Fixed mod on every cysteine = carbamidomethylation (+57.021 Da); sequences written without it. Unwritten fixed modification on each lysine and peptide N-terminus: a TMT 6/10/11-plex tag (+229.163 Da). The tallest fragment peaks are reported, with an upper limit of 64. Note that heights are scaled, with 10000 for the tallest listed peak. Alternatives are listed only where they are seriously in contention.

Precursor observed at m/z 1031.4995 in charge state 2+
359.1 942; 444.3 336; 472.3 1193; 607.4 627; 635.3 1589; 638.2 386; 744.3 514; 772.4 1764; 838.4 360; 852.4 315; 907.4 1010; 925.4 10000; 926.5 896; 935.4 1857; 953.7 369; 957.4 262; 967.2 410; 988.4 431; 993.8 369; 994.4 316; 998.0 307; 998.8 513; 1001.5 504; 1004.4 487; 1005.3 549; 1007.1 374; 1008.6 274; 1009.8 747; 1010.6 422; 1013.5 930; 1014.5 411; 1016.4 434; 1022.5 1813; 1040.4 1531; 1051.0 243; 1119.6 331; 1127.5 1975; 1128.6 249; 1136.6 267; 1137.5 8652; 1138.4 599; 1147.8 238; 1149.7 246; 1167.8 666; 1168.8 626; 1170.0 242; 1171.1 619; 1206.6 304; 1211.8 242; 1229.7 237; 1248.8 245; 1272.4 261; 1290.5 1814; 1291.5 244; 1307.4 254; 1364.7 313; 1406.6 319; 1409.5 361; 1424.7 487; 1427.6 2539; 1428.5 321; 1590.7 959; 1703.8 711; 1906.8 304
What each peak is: y6+ 638.2, y8+ 838.4, y9+ 925.4, y10+ 1040.4, y11+ 1127.5, y12+ 1290.5, y13+ 1427.6, y14+ 1590.7, y15+ 1703.8, y15++ 852.4, b1+ 359.1, b2+ 472.3, b3+ 635.3, b4+ 772.4, b5+ 935.4, b7+ 1137.5, b10+ 1424.7, y13-H2O+ 1409.5, b6-H2O+ 1004.4, b7-H2O+ 1119.6, b8-H2O+ 1206.6, b10-H2O+ 1406.6, a2+ 444.3, a3+ 607.4, a4+ 744.3, a6+ 994.4, a5+ or y9-H2O+ 907.4, y9+ isotope 926.5, y11+ isotope 1128.6, b7+ isotope 1138.4, y12+ isotope 1291.5, y13+ isotope 1428.5
Rank 1: ELYHYSDSTVTSTSSR, probability 99%
Molecular formula: C85[13C]4H137N22[15N]O33
Mass error: -0.4 ppm
Intensity explained: 76%
Bonds covered: 9 of 15
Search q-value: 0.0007
Source protein: Nidogen-2 (NID2, Q14112)
Protein's organism: Homo sapiens
Measured neutral mass: 2060.984 Da
Order not shown by the fragments: T9-V10, T11-R16

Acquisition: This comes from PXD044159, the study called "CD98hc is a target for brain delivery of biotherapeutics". organism=Homo sapiens. The digestion used trypsin. Instrument used: Orbitrap Fusion. Fragmentation used: CID. Fragment masses are of low resolution, good to about 0.5 m/z.